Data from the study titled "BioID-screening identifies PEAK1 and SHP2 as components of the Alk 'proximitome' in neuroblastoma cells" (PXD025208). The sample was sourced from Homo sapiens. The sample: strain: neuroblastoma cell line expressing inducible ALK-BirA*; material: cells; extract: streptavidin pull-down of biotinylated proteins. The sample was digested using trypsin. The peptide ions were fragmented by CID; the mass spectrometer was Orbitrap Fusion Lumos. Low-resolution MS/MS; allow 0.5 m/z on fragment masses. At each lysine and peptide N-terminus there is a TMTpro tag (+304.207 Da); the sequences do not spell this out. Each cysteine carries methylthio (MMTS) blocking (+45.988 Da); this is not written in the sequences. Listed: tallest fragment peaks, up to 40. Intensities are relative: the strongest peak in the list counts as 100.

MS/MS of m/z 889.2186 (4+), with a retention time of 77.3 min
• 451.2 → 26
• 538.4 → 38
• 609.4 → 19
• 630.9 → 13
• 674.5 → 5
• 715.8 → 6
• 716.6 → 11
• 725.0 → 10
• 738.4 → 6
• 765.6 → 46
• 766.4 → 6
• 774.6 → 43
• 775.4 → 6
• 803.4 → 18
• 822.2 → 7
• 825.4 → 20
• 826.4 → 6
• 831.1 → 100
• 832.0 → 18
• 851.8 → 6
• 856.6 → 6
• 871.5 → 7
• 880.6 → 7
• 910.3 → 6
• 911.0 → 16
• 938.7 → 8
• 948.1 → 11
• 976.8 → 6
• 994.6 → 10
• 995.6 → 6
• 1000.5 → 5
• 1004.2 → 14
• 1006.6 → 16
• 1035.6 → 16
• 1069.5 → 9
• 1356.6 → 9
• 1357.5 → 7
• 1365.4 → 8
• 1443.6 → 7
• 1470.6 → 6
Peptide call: EHEYLGNLSTVLPTEGTLQENVSEASK
How sure: 90%
Formula: C142[13C]14H251N35[15N]4O54; Error: +0.2 ppm; Explained intensity: 63%; Bonds covered: 11 of 26; Species: Homo sapiens
Peak assignments: 451.2 (y1), 538.4 (y2), 609.4 (y3), 738.4 (y4), 825.4 (y5), 1004.2 (y16 2+), 630.9 (b8 2+), 674.5 (b9 2+), 725.0 (b10 2+), 774.6 (b11 2+), 831.1 (b12 2+), 994.6 (b15 2+), 1365.4 (b22 2+), 765.6 (b11-H2O 2+), 1356.6 (b22-NH3 2+ or b22-H2O 2+), 826.4 (y5 iso1)